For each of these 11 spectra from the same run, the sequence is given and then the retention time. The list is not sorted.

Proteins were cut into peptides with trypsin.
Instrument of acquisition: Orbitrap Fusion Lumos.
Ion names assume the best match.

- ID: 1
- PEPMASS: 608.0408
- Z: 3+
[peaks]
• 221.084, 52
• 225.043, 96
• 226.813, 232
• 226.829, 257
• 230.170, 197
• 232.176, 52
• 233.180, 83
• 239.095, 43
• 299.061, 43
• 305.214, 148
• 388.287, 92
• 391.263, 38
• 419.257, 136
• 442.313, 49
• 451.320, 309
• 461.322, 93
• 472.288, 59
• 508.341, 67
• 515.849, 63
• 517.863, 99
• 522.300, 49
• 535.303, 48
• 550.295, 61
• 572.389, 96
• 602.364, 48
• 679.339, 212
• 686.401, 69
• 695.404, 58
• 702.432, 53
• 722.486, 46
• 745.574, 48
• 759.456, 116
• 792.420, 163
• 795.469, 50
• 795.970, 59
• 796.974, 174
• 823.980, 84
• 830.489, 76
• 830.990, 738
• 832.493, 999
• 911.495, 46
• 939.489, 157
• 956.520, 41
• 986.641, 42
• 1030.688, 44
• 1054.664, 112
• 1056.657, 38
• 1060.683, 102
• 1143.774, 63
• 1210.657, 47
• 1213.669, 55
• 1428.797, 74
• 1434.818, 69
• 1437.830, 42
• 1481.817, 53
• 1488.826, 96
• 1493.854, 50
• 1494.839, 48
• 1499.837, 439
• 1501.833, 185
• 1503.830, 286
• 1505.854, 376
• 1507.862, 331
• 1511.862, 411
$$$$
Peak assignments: 451.320: y1 +K(+304.21); 442.313: y2²⁺ +K(+304.21); 1030.688: y3 +F; 515.849: y3²⁺; 1143.774: y4 +L; 572.389: y4²⁺; 702.432: y6²⁺ +ME; 419.257: b1 +(+304.21)-N; 550.295: b2 +M; 679.339: b3 +E; 792.420: b4 +L; 939.489: b5 +F; 686.401: b6²⁺ +K(+304.21); 391.263: a1; 522.300: a2; 911.495: a5; 602.364: parent-NH3³⁺; 305.214: whole tag
Hits:
#1 (+304.21)-NMELFK(+304.21)K(+304.21): 99%
RT: 66.1 min

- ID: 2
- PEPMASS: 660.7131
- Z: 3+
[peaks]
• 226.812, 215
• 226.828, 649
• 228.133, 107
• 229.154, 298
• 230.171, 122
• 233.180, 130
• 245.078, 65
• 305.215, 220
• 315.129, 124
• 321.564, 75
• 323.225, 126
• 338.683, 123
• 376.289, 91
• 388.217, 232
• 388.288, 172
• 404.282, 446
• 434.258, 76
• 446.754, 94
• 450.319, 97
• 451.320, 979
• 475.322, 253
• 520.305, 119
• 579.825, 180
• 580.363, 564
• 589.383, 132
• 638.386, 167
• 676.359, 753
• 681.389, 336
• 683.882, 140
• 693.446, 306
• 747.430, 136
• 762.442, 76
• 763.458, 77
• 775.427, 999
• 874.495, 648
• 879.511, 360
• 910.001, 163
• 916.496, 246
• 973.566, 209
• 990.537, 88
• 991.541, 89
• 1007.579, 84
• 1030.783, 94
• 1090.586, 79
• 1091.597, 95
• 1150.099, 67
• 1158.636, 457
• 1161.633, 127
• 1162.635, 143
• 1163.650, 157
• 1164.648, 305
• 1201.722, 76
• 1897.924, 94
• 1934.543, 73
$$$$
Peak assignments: 451.320: y1 +K(+304.21); 580.363: y2 +E; 693.446: y3 +L; 879.511: y5 +GE; 434.258: b1 +(+304.21)-E; 676.359: b4 +GQG; 775.427: b5 +V; 874.495: b6 +V; 973.566: b7 +V; 1158.636: b9 +QG; 990.537: y6-NH3; 747.430: a5; 228.133: int(VQ); 315.129: int(QGE); 305.215: whole tag; 991.541: y6-NH3 13C
Hits:
#1 (+304.21)-EGQGVVVQGELEK(+304.21): 99%
RT: 58.0 min

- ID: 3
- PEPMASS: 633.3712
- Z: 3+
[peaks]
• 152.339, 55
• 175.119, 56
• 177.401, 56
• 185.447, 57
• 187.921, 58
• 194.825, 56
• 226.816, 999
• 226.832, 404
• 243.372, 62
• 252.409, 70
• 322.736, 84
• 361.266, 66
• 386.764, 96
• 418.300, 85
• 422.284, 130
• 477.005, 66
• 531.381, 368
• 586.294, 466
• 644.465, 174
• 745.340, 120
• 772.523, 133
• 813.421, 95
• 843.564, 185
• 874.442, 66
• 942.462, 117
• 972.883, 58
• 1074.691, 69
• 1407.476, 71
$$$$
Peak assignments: 175.119: y1 +R; 586.294: y5; 813.421: y7 +NI; 942.462: y8 +E; 418.300: b1 +(+304.21)-L; 531.381: b2 +L; 644.465: b3 +L; 772.523: b4 +Q; 843.564: b5 +A
Hits:
#1 (+304.21)-LLLQALENIPGEQR: 99%
RT: 90.2 min

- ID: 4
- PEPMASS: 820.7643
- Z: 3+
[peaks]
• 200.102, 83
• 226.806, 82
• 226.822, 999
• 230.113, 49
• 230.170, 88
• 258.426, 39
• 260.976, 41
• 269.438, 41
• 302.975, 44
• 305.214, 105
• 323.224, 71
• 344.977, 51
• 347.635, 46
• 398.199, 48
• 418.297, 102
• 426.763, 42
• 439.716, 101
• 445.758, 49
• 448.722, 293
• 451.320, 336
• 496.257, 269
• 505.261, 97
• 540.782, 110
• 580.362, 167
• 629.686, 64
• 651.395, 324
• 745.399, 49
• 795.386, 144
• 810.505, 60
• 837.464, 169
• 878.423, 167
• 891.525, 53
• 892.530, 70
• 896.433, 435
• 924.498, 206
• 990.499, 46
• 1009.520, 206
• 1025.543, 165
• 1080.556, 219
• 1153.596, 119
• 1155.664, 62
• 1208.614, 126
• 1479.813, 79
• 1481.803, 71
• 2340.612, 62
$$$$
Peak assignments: 451.320: y1 +K(+304.21); 580.362: y2 +E; 651.395: y3 +A; 837.464: y5 +GE; 924.498: y6 +S; 1025.543: y7 +T; 1153.596: y8 +Q; 418.297: b1 +(+304.21)-L; 795.386: b4 +M(+15.99)DD; 896.433: b5 +T; 1009.520: b6 +I; 1080.556: b7 +A; 1208.614: b8 +Q; 878.423: b5-H2O; 200.102: int(AQ); 230.113: int(QT); 305.214: whole tag
Hits:
#1 (+304.21)-LM(+15.99)DDTIAQVQTSGEAEK(+304.21): 99%
RT: 60.5 min

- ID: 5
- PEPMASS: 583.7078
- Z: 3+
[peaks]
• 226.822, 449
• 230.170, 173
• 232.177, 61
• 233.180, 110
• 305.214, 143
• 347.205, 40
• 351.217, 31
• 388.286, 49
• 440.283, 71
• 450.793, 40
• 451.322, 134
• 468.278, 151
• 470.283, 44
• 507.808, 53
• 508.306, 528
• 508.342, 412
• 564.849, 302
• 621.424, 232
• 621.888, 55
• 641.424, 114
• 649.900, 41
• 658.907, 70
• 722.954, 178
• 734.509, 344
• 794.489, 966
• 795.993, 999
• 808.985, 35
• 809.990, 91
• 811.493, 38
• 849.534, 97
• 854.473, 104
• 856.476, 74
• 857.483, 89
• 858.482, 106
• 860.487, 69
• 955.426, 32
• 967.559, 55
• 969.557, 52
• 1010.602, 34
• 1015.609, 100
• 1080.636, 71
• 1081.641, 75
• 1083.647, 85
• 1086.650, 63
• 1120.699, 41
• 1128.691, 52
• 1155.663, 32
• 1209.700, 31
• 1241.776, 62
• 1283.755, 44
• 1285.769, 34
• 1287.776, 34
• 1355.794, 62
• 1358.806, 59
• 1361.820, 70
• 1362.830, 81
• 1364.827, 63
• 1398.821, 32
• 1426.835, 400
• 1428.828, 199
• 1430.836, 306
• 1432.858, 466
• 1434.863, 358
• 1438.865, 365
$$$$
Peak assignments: 451.322: y1 +K(+304.21); 508.342: y2 +G; 621.424: y3 +I; 734.509: y4 +L; 849.534: y5 +D; 641.424: y6²⁺ +K(+304.21); 468.278: b1 +(+304.21)-Y; 450.793: b2²⁺ +K(+304.21); 1015.609: b3 +D; 508.306: b3²⁺; 1128.691: b4 +L; 564.849: b4²⁺; 1241.776: b5 +I; 649.900: b6²⁺ +G; 440.283: a1; 305.214: whole tag
Hits:
#1 (+304.21)-YK(+304.21)DLIGK(+304.21): 85%
#2 (+304.21)-YK(+304.21)DILGK(+304.21): 10%
The I/L forms fit the peaks equally well.
RT: 63.1 min

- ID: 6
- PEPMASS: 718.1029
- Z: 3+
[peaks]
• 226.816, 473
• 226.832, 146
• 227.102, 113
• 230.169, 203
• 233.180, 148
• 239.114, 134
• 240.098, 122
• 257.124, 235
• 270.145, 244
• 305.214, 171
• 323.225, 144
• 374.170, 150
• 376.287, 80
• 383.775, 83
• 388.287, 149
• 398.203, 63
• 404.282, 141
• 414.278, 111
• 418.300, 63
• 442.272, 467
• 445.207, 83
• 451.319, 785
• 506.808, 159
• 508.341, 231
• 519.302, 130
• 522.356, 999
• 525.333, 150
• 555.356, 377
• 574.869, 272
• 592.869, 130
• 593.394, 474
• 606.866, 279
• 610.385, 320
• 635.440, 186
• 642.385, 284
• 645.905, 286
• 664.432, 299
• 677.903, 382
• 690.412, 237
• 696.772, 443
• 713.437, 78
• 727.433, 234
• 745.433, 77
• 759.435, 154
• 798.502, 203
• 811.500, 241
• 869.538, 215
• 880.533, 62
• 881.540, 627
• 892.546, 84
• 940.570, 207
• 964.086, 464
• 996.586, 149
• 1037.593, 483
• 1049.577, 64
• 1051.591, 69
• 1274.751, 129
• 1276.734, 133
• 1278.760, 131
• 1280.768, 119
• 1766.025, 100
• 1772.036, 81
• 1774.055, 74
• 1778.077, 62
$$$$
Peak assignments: 451.319: y1 +K(+304.21); 522.356: y2 +A; 635.440: y3 +I; 798.502: y4 +Y; 869.538: y5 +A; 940.570: y6 +A; 506.808: b3²⁺ +(+304.21)-M(+15.99)K(+304.21)Q; 606.866: b5²⁺ +TV; 642.385: b6²⁺ +A; 677.903: b7²⁺ +A; 759.435: b8²⁺ +Y; 696.772: parent-CH4SO³⁺; 305.214: whole tag
Hits:
#1 (+304.21)-M(+15.99)K(+304.21)QTVAAYIAK(+304.21): 99%
RT: 60.5 min

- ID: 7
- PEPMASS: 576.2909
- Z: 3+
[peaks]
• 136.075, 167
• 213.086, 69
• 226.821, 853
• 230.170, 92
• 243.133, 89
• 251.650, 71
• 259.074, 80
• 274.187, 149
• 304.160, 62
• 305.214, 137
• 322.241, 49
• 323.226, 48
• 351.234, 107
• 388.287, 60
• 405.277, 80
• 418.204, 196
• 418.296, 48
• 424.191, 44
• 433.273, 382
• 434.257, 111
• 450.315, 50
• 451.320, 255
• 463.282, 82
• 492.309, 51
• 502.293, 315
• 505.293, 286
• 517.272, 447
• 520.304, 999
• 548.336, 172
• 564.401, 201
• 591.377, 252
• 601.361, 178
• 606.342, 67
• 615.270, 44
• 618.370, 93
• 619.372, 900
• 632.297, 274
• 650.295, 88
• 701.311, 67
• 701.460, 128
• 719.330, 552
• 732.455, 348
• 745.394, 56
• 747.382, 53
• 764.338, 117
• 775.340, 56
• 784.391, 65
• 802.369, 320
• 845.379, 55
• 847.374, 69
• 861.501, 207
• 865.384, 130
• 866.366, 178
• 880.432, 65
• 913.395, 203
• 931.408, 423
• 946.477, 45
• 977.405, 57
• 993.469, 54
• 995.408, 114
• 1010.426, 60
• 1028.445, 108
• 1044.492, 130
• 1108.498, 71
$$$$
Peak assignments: 304.160: y2 +ER; 418.204: y3 +N; 517.272: y4 +V; 632.297: y5 +D; 719.330: y6 +S; 866.366: y7 +M(+15.99); 995.408: y8 +E; 1108.498: y9 +L; 433.273: b1 +(+304.21)-Q; 520.304: b2 +S; 619.372: b3 +V; 732.455: b4 +L; 861.501: b5 +E; 615.270: y5-NH3; 802.369: y7-CH4SO; 931.408: y8-CH4SO; 977.405: y8-H2O; 1044.492: y9-CH4SO; 502.293: b2-H2O; 601.361: b3-H2O; 405.277: a1; 492.309: a2; 591.377: a3; 243.133: int(LE); 305.214: whole tag
Hits:
#1 (+304.21)-QSVLEM(+15.99)SDVNER: 99%
Likely co-fragmented peptide: (+304.21)-DDDNTYHLK(+304.21) (3+, m/z 576.97): 451.320: y1; 564.401: y2; 650.295: b3; 701.460: y3; 764.338: b4; 865.384: b5; 1028.445: b6
RT: 46.2 min

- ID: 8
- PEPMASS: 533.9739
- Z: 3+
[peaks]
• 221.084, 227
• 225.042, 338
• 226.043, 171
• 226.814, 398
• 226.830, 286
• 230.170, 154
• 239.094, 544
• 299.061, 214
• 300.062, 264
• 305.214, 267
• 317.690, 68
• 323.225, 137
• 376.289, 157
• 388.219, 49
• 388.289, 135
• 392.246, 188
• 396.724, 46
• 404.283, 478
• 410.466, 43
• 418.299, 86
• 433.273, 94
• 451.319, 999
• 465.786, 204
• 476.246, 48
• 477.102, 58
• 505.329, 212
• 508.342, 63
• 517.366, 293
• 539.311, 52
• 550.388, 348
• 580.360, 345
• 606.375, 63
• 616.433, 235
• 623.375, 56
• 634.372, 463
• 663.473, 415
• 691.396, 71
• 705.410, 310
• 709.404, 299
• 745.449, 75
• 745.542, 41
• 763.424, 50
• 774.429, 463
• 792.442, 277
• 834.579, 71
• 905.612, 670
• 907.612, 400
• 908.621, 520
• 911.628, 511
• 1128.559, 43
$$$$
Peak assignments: 451.319: y1 +K(+304.21); 580.360: y2 +E; 709.404: y3 +E; 392.246: b1 +(+304.21)-S; 505.329: b2 +L; 634.372: b3 +E; 705.410: b4 +A; 792.442: b5 +S; 691.396: y3-H2O; 774.429: b5-H2O; 606.375: a3; 305.214: whole tag
Hits:
#1 (+304.21)-SLEASVEEK(+304.21): 99%
RT: 55.2 min

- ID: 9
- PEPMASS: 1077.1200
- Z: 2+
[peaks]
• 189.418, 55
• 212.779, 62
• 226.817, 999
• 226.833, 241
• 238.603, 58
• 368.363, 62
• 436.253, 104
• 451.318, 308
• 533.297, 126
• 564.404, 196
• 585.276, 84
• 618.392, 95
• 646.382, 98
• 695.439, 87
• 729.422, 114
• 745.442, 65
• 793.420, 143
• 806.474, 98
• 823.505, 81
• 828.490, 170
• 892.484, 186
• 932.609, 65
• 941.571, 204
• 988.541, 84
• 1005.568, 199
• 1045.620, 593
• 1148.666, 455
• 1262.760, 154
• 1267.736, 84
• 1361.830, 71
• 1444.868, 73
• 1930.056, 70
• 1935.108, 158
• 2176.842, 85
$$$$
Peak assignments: 451.318: y1 +K(+304.21); 564.404: y2 +L; 695.439: y3 +M; 823.505: y4 +Q; 1148.666: y7 +PLD; 533.297: b3 +(+304.21)-GGN; 646.382: b4 +L; 793.420: b5 +M(+15.99); 892.484: b6 +V; 1005.568: b7 +L; 806.474: y4-NH3; 729.422: b5-CH4SO; 828.490: b6-CH4SO; 941.571: b7-CH4SO; 988.541: b7-NH3
Hits:
#1 (+304.21)-GGNLM(+15.99)VLPLDQMLK(+304.21): 99%
RT: 87.1 min

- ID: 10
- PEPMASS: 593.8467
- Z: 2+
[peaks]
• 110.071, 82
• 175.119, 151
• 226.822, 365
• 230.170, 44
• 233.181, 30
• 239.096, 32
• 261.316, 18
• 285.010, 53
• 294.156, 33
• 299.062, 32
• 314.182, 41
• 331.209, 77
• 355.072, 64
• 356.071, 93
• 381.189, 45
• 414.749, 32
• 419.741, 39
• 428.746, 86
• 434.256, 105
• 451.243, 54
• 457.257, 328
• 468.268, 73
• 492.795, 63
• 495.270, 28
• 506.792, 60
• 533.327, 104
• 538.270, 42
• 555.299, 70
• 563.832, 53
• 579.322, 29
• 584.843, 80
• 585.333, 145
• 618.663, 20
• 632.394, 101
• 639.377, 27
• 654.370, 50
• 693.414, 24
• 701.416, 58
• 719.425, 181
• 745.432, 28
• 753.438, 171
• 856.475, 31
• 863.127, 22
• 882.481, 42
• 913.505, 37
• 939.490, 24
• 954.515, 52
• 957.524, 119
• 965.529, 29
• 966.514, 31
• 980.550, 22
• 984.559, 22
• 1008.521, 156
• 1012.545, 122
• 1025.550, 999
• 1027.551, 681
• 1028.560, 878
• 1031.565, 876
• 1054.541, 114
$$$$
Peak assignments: 175.119: y1 +R; 331.209: y3 +GV; 468.268: y4 +H; 555.299: y5 +S; 654.370: y6 +V; 753.438: y7 +V; 434.256: b1 +(+304.21)-E; 533.327: b2 +V; 632.394: b3 +V; 719.425: b4 +S; 428.746: b5²⁺ +H; 913.505: b6 +G; 457.257: b6²⁺; 506.792: b7²⁺ +V; 314.182: y3-NH3; 451.243: y4-NH3; 538.270: y5-NH3; 701.416: b4-H2O; 419.741: b5-H2O²⁺; 584.843: parent-H2O²⁺; 585.333: parent-NH3²⁺; 294.156: int(HGV); 381.189: int(VSHG); 110.071: imm(H)
Hits:
#1 (+304.21)-EVVSHGVR: 99%
RT: 30.4 min

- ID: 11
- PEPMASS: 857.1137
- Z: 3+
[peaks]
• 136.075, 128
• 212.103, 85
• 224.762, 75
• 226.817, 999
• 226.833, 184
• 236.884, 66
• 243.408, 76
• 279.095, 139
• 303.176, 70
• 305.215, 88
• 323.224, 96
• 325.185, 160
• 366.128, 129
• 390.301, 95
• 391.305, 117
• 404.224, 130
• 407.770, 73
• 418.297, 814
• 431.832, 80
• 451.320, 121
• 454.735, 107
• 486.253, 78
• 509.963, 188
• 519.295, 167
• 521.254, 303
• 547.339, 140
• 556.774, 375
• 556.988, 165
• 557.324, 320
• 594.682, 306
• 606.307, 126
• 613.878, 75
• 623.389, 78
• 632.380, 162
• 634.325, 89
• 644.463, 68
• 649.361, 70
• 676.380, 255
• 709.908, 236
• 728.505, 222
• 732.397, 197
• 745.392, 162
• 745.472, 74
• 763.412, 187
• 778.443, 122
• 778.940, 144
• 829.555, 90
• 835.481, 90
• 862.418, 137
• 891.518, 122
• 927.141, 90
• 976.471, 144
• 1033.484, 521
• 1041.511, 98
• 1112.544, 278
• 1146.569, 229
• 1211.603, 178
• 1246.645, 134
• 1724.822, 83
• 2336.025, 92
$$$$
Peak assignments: 303.176: y3 +GAR; 404.224: y4 +T; 732.397: y7 +VTQ; 976.471: y9 +ED; 1033.484: y10 +G; 1146.569: y11 +L; 547.339: b2 +(+304.21)-EI; 676.380: b3 +E; 763.412: b4 +S; 1041.511: b6 +YD; 1112.544: b7 +A; 1211.603: b8 +V; 366.128: int(SYD); 136.075: imm(Y); 305.215: whole tag
Hits:
#1 (+304.21)-EIESYDAVLVLGEDVTQTGAR: 95%
RT: 87.1 min